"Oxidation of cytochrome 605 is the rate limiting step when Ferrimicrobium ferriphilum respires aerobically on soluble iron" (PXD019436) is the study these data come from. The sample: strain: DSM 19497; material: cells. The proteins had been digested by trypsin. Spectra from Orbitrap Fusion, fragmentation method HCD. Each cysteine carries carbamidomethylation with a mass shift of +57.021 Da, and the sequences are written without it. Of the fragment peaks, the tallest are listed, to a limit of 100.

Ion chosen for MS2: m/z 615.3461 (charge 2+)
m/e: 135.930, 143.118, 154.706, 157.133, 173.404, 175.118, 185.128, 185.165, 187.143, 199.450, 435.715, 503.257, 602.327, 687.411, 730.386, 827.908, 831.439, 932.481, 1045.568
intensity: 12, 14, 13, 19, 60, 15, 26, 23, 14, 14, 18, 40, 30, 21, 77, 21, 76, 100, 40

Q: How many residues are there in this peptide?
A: Its length is 13 residues.

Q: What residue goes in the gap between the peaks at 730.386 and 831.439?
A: Taking the difference yields 101.053, in agreement with threonine (T), residue mass 101.048.

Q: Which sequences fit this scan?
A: LALTTGAVAGEAR
Confidence in the match: very high, 99%

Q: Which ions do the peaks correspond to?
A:
a2	157.133
y1	175.118
b2	185.128
y5	503.257
y6	602.327
y8	730.386
y9	831.439
y10	932.481
y11	1045.568

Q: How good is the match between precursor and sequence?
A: Theoretical m/z 615.3461; mass error +0.1 ppm.

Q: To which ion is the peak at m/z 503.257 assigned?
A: Peak m/z 503.257 -> y5: the last 5 residues (AGEAR), charge 1+.

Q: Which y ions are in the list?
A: y1, y5, y6, y8, y9, y10 and y11.